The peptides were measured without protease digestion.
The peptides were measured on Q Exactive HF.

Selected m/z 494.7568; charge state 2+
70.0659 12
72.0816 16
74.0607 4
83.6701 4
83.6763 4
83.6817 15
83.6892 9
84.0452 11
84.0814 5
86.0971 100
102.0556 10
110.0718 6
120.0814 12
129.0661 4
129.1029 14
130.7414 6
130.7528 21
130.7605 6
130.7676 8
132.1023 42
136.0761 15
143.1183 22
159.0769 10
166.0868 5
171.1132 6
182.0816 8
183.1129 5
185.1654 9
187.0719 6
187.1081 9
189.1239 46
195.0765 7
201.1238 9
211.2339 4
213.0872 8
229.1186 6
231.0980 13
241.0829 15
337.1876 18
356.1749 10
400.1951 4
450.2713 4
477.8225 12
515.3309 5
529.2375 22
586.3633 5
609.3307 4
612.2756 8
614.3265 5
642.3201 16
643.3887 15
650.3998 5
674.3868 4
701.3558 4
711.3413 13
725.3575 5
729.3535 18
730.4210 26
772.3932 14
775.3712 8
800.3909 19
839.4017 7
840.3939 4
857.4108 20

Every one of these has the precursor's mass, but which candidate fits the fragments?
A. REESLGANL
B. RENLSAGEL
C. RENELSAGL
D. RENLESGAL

C
b and y ions matched in the spectrum: 2 for A, 3 for B, 8 for C and 5 for D.

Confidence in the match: very strong, 99%
Peak assignments:
imm. E-H2O: 84.0452
imm. L/I: 86.0971
imm. E: 102.0556
int. AG: 129.0661
y1: 132.1023
int. SA: 159.0769
y2-H2O: 171.1132
int. LS-H2O: 183.1129
y2: 189.1239
int. LS: 201.1238
b6-H2O 2+: 356.1749
b3: 400.1951
b4: 529.2375
a5: 614.3265
b5: 642.3201
a6: 701.3558
b6-H2O: 711.3413
b6: 729.3535
a7: 772.3932
b7: 800.3909
b8-H2O: 839.4017
b8-NH3: 840.3939
b8: 857.4108